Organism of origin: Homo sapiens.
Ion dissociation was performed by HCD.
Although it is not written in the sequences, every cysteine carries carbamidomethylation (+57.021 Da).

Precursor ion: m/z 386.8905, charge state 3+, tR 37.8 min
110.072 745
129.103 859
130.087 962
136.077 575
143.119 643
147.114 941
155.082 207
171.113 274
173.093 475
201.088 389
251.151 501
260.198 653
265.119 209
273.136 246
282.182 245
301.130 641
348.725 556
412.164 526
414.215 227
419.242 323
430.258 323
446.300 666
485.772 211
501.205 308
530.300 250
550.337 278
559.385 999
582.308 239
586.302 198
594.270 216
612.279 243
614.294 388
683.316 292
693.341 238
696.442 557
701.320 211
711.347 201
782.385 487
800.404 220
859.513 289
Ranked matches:
  VAEYHLSVIK (99%)
Elemental formula: C54H87N13O15
Precursor error: +4.5 ppm
Explained intensity: 75%
Backbone bonds with an ion: 9 of 9
Measured neutral mass: 1157.650 Da
Fragment annotation:
ion	m/z
imm H	110.072
y(1)-H2O	129.103
y(1)-NH3	130.087
imm Y	136.077
a(2)	143.119
y(1)	147.114
b(2)	171.113
internal AE-CO	173.093
internal AE	201.088
internal HL	251.151
y(2)	260.198
internal YH-CO	273.136
internal YH	301.130
y(6)^2	348.725
internal YHL	414.215
y(7)^2	430.258
y(4)	446.300
y(8)-H2O^2	485.772
y(9)^2	530.300
y(5)	559.385
y(6)	696.442
b(7)-H2O	782.385
b(7)	800.404
y(7)	859.513